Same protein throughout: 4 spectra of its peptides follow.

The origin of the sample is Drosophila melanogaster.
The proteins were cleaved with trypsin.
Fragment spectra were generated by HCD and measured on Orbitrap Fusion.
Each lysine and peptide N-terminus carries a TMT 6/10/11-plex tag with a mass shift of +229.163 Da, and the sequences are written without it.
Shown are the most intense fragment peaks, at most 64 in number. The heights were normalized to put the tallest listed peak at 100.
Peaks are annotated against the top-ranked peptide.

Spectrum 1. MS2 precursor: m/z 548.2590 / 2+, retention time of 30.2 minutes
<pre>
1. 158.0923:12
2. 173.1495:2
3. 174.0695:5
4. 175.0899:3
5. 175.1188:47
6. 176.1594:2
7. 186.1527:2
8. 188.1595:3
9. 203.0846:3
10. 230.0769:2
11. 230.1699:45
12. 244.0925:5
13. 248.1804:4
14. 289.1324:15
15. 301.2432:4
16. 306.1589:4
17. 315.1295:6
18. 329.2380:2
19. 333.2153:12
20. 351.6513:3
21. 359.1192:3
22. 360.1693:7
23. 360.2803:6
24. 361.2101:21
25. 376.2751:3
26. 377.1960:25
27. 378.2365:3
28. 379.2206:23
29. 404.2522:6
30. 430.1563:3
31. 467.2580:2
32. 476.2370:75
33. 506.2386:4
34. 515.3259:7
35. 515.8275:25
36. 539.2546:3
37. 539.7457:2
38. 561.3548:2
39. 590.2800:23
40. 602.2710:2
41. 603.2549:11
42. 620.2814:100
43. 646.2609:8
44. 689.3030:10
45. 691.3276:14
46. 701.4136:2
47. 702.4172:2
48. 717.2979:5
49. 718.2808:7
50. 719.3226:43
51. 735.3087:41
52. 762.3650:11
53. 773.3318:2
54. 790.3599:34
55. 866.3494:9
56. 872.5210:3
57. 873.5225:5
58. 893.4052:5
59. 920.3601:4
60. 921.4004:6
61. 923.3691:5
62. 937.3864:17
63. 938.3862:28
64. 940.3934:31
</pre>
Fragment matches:
y1 +R	175.1188
y2 +M	306.1589
y3 +A	377.1960
y4 +E	506.2386
y5 +N	620.2814
y6 +D	735.3087
b1 +M	361.2101
b2 +D	476.2370
b3 +N	590.2800
b4 +E	719.3226
b5 +A	790.3599
b6 +M	921.4004
y1-17	158.0923
y2-17	289.1324
y3-17	360.1693
y5-18	602.2710
y5-17	603.2549
y6-18	717.2979
y6-17	718.2808
b5-17	773.3318
a1	333.2153
a4	691.3276
a5	762.3650
a6	893.4052
prec-18^2	539.2546
prec-17^2	539.7457
int(AM-28)	175.0899
int(AM)	203.0846
int(DN)	230.0769
int(NE)	244.0925
int(NEA)	315.1295
int(DNE)	359.1192
int(DNEA)	430.1563
tag ion	230.1699
Sequence: MDNEAMR 99%

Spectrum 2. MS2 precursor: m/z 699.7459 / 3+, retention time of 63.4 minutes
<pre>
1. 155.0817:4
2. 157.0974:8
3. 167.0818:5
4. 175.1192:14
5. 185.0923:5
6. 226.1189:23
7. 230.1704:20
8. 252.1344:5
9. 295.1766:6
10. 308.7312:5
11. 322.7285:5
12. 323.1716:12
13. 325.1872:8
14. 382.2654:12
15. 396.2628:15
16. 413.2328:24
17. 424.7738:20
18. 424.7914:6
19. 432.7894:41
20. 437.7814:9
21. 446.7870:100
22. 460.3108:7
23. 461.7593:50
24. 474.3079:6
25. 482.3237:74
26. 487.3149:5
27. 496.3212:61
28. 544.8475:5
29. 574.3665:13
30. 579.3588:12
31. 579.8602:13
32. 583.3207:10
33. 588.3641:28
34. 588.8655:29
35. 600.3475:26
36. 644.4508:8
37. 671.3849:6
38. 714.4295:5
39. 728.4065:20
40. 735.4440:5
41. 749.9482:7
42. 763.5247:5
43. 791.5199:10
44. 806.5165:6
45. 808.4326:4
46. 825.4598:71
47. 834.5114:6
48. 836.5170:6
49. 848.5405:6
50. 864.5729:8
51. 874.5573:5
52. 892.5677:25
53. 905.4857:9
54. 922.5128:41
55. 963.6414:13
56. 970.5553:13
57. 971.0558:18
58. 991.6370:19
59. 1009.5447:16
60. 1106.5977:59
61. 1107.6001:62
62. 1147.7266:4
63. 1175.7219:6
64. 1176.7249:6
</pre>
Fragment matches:
y1 +R	175.1192
y5	600.3475
y6 +A	671.3849
y7 +G	728.4065
y8 +P	825.4598
y8^2	413.2328
y9 +P	922.5128
y9^2	461.7593
y10 +S	1009.5447
y11 +P	1106.5977
b2 +GK	644.4508
b2^2	322.7285
b3 +F	791.5199
b3^2	396.2628
b4 +T	892.5677
b4^2	446.7870
b5 +V	991.6370
b5^2	496.3212
b6^2 +P	544.8475
b7 +S	1175.7219
b7^2	588.3641
y5-17	583.3207
y8-17	808.4326
y9-17	905.4857
b4-18	874.5573
b4-18^2	437.7814
b5-18^2	487.3149
b7-18^2	579.3588
a3	763.5247
a4	864.5729
a5	963.6414
a7	1147.7266
int(PG)	155.0817
int(PS-28)	157.0974
int(PS-18)	167.0818
int(PS)	185.0923
int(PQ)	226.1189
int(PPG)	252.1344
int(PPGA)	323.1716
int(PQV)	325.1872
tag ion	230.1704
b7-18^2 13C	579.8602
b7^2 13C	588.8655
y11 13C	1107.6001
b7 13C	1176.7249
Sequence: GKFTVPSPPGAPQVTR 99%

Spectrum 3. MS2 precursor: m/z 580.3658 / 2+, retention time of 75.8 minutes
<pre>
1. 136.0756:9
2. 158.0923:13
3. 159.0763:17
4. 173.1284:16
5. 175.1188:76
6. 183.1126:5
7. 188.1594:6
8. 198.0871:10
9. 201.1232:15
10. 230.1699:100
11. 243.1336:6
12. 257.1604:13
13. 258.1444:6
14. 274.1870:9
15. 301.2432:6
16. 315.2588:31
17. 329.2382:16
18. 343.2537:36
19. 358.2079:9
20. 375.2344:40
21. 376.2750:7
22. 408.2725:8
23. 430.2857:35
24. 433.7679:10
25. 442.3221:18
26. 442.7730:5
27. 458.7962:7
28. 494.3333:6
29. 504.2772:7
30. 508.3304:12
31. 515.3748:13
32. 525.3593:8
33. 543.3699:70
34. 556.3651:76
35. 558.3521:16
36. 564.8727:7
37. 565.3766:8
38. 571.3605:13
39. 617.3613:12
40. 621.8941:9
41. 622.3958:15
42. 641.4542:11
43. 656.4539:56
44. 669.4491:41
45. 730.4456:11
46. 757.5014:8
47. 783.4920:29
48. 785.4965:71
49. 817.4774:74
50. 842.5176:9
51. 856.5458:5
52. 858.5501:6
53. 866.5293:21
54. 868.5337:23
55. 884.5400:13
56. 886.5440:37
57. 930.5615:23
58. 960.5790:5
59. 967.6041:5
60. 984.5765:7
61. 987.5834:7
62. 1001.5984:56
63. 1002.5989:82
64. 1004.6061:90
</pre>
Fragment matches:
y1 +R	175.1188
y2 +V	274.1870
y3 +T	375.2344
y4 +E	504.2772
y5 +I	617.3613
y6 +I	730.4456
y7 +S	817.4774
b1 +I	343.2537
b2 +S	430.2857
b3 +I	543.3699
b4 +I	656.4539
b5 +E	785.4965
b6 +T	886.5440
y1-17	158.0923
y2-17	257.1604
y3-17	358.2079
b3-18	525.3593
b6-18	868.5337
b7-18	967.6041
a1	315.2588
a3	515.3748
a5	757.5014
a6	858.5501
prec-18^2	571.3605
int(SI-28)	173.1284
int(SI-18)	183.1126
int(SI)	201.1232
int(IE)	243.1336
tag ion	230.1699
Sequence: ISIIETVR 99%

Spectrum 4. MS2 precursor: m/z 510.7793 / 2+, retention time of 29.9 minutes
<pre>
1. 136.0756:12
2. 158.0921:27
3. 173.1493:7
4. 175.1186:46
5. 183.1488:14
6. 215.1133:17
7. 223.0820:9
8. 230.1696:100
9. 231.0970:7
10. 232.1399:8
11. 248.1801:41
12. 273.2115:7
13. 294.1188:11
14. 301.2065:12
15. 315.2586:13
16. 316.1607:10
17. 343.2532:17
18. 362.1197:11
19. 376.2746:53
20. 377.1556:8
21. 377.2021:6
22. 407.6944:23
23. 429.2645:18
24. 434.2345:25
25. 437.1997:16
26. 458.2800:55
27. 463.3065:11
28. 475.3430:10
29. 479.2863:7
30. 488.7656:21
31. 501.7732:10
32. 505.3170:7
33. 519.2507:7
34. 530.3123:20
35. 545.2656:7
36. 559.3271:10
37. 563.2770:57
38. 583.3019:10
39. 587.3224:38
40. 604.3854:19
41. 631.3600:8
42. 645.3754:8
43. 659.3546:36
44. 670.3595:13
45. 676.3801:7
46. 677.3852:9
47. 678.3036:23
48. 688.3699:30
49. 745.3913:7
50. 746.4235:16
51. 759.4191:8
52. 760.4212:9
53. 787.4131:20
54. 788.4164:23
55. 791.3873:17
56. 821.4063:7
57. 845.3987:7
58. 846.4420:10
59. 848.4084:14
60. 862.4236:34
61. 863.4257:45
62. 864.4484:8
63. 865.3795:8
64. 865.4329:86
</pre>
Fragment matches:
y1 +R	175.1186
y2 +G	232.1399
y4 +TT	434.2345
y5 +E	563.2770
y6 +D	678.3036
b1 +L	343.2532
b2 +D	458.2800
b3 +E	587.3224
b4 +T	688.3699
b6 +TG	846.4420
y1-17	158.0921
y2-17	215.1133
y3-17	316.1607
y5-18	545.2656
b4-18	670.3595
a1	315.2586
a3	559.3271
prec-18^2	501.7732
tag ion	230.1696
Sequence: LDETTGR 99%

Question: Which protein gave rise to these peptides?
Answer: Bent, isoform F (bt, D1YSG0).